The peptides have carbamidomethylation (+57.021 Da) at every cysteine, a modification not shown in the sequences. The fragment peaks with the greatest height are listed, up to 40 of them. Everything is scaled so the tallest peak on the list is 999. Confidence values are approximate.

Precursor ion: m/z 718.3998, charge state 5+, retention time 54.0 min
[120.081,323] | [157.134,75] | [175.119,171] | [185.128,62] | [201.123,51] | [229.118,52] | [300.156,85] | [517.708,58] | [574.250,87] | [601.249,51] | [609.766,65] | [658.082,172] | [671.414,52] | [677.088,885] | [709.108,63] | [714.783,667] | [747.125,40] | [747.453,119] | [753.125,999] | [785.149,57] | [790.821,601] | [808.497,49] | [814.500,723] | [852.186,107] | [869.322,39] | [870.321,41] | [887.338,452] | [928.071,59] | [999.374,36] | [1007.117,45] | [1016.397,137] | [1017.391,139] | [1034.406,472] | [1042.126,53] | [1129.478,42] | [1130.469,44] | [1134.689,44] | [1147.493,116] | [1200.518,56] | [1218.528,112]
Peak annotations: {"120.08": "imm. F", "157.13": "internal-LA-CO", "175.12": "y_1", "185.13": "internal-LA", "201.12": "internal-LD-CO", "229.12": "internal-LD", "300.16": "internal-ALD", "601.25": "b_6", "658.08": "y_17^3+", "677.09": "y_18^3+", "714.78": "y_19^3+", "753.13": "y_20^3+", "790.82": "y_21^3+", "814.50": "y_22^3+", "852.19": "y_23^3+", "869.32": "b_9-H2O", "870.32": "b_9-H2O isotope", "887.34": "b_9", "1016.40": "b_10-H2O", "1034.41": "b_10", "1129.48": "b_11-H2O", "1130.47": "b_11-NH3", "1147.49": "b_11", "1200.52": "b_12-H2O", "1218.53": "b_12"}
Ranking:
1) TPDGTENGDFLALDLGGTNFRVLLVKIRSGKKR (confidence 0.90)
Chemical formula: C158H263N47O48
Monoisotopic mass: 3586.9584 Da
Intensity explained: 87%
Observed mass: 3586.963 Da

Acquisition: The sample analysed here came from Homo sapiens. Digestion protease: trypsin. Fragmentation technique: HCD.